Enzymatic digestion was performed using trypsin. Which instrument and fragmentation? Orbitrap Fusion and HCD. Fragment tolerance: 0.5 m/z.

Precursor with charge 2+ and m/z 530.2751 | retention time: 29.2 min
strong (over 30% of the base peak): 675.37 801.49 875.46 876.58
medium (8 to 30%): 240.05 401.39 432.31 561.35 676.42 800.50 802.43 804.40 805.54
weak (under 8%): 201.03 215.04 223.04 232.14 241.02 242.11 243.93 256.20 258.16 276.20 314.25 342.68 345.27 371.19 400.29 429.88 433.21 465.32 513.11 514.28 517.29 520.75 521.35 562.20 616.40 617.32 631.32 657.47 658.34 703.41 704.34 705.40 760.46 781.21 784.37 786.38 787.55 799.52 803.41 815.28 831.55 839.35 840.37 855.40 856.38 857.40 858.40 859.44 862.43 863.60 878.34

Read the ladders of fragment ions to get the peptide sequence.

The precursor at m/z 530.2751, charge 2+, has a neutral mass of 1058.536 Da.

y ions in order from the C-terminus, measured from water plus a proton (19.018):
y2 232.14: +213.12 = tentatively G + R, or N + V, order unknown
y3 345.27: +113.13 = L/I
y4 432.31: +87.04 = S
y5 561.35: +129.04 = E
y6 675.37: +114.02 = N
y7 804.40: +129.03 = E
y8 875.46: +71.06 = A
Subtract the last y ion from the whole peptide (MH+): 184.08 = tentatively A + L/I, or P + S, order unknown

From these steps alone: {184.08}AENESL{213.12}. Each L may be isoleucine.

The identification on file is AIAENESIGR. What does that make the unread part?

AI weighs 184.121, for the gap of 184.08.
GR weighs 213.123, for the gap of 213.12.
Whole peptide: calculated 1058.536 Da, measured 1058.536.

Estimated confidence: 99%
Ions assigned: y8 (875.46) | y8 13C (876.58) | y6 (675.37) | y7 (804.40) | a8 (800.50) | y4 (432.31) | y7 13C (805.54) | y6 13C (676.42) | y5 (561.35) | b3 (256.20) | y2 (232.14) | y8-NH3 (858.40) | y7-H2O (786.38) | y3 (345.27) | y5 13C (562.20) | y4 13C (433.21) | y6-NH3 (658.34) | y8-NH3 13C (859.44)